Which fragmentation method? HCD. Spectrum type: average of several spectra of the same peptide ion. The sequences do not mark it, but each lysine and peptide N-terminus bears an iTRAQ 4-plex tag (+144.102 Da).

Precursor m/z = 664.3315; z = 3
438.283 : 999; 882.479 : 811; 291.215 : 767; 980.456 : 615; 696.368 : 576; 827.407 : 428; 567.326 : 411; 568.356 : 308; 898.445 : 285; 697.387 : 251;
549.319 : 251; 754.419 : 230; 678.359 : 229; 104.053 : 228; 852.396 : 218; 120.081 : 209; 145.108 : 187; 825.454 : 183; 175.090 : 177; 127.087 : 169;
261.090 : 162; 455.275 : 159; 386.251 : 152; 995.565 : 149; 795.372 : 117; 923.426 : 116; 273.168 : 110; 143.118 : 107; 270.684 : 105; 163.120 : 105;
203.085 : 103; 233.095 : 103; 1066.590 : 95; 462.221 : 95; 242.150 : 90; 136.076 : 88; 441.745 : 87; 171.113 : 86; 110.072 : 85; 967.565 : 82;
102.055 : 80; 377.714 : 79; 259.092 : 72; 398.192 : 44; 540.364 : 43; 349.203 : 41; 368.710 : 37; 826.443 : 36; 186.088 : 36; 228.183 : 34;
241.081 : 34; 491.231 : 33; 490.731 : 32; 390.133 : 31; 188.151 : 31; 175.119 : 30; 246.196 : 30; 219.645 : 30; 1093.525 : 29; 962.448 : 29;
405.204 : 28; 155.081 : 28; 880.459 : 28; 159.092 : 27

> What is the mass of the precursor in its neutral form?
1989.973 Da, found by subtracting 1.00728 from the m/z and multiplying the difference by 3.

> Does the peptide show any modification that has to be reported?
Yes. Mods: phosphorylation on S3.

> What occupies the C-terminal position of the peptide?
K (lysine).

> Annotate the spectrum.
291.215 y1+, 438.283 y2+, 219.645 y2++, 567.326 y3+, 696.368 y4+, 827.407 y5+, 898.445 y6+, 273.168 b1+, 386.251 b2+, 795.372 b5+, 852.396 b6+, 923.426 b7+, 980.456 b8+, 549.319 y3-H2O+, 678.359 y4-H2O+, 405.204 y5-H2O++, 455.275 b3-H3PO4+, 568.356 b4-H3PO4+, 754.419 b6-H3PO4+, 825.454 b7-H3PO4+, 882.479 b8-H3PO4+, 962.448 b8-H2O+, 995.565 b9-H3PO4+, 143.118 int(GL-CO), 171.113 int(GL), 175.090 int(AM-CO), 186.088 int(GAG), 203.085 int(AM), 233.095 int(ME-CO), 241.081 int(EE-H2O), 242.150 int(AGL), 259.092 int(EE), 261.090 int(ME), 390.133 int(MEE), 102.055 E immonium, 104.053 M immonium, 120.081 F immonium, 145.108 tag ion, 826.443 b7-H3PO4+ M+1

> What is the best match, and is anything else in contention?
QLS[Phospho]LEGAGLAMEEFK (prob. 99%)

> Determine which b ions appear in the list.
b1, b2, b5, b6, b7 and b8.